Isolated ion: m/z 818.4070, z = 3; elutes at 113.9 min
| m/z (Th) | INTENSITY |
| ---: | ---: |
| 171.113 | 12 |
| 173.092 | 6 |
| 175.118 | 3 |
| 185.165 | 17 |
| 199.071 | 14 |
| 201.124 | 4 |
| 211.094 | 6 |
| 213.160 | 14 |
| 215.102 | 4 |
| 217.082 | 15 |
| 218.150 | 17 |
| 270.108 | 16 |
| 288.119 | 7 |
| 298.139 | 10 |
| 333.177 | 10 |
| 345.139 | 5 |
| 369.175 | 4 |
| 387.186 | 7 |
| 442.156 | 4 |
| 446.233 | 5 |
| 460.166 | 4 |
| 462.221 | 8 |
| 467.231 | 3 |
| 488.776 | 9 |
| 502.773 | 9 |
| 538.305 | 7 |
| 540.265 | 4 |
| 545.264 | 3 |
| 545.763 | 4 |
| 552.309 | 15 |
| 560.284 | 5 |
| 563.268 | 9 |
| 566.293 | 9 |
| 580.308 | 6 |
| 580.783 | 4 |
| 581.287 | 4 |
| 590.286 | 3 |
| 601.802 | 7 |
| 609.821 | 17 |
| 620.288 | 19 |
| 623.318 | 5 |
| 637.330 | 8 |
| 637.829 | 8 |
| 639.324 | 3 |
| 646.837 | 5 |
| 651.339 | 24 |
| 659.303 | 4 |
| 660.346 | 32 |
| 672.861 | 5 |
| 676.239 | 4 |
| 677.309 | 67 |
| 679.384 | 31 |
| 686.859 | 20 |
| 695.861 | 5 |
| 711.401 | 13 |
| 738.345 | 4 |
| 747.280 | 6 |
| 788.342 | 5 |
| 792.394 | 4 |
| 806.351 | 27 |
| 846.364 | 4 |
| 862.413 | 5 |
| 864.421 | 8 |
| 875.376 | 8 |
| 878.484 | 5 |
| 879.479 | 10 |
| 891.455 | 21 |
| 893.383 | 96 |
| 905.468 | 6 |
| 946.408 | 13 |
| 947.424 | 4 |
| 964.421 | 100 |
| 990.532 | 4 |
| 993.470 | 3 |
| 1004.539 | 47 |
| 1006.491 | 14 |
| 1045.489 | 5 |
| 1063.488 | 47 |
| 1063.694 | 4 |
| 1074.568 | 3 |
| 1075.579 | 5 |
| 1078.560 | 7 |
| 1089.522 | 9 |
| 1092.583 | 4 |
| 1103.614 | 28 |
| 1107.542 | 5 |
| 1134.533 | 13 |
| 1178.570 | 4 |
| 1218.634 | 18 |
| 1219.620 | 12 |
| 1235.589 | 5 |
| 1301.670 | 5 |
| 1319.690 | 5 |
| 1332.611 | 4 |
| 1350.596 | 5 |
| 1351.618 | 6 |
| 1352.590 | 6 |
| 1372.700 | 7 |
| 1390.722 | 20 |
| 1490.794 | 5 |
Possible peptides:
1. VLSEHLPDLVDTAVASEGGTEDAK	confident, 99%
Monoisotopic mass: 2452.1969 Da
Species: Arabidopsis thaliana
Residues the ladder does not order: V1-L2, S3-H5, P7-D8, A23-K24
Peak identities: y2 = 218.150, y3 = 333.177, y4 = 462.221, y5 = 563.268, y6 = 620.288, y7 = 677.309, y8 = 806.351, y9 = 893.383, y10 = 964.421, y11 = 1063.488, y12 = 1134.533, y14 = 1350.596, b2 = 213.160, b5 = 566.293, b6 = 679.384, b8 = 891.455, b8 2+ = 446.233, b9 = 1004.539, b9 2+ = 502.773, b10 = 1103.614, b10 2+ = 552.309, b11 = 1218.634, b11 2+ = 609.821, b12 = 1319.690, b12 2+ = 660.346, b13 = 1390.722, b13 2+ = 695.861, y2-NH3 = 201.124, y7-H2O = 659.303, y8-H2O = 788.342, y9-H2O = 875.376, y10-H2O = 946.408, y11-H2O = 1045.489, b12-H2O = 1301.670, b12-H2O 2+ = 651.339, b13-H2O = 1372.700, b13-H2O 2+ = 686.859, a2 = 185.165, int AV = 171.113, int TA = 173.092, int SE-H2O = 199.071, int VD = 215.102, int SE = 217.082, int DTA-H2O = 270.108, int DTA = 288.119, int ASEG = 345.139, int VDTA = 387.186, int PDLVD = 540.265

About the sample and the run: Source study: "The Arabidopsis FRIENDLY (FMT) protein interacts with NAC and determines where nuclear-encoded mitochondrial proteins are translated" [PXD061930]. The biological material was derived from Arabidopsis thaliana. The study asks which proteins are near the Arabidopsis FRIENDLY (FMT) protein during translation, using TurboID proximity labelling. Seedlings expressing Turbo-FMT or the Turbo-YFP control were labelled with biotin, with or without prior cycloheximide to block translation. Biotinylated proteins were purified and identified by LC-MS/MS. Recorded for this sample: material: seedlings; time: 8 days growth, 6 h biotin labelling; medium: liquid medium; extract: streptavidin-purified biotinylated proteins, on-bead trypsin digest. The digesting enzyme was trypsin. Spectra were acquired on Q Exactive Plus.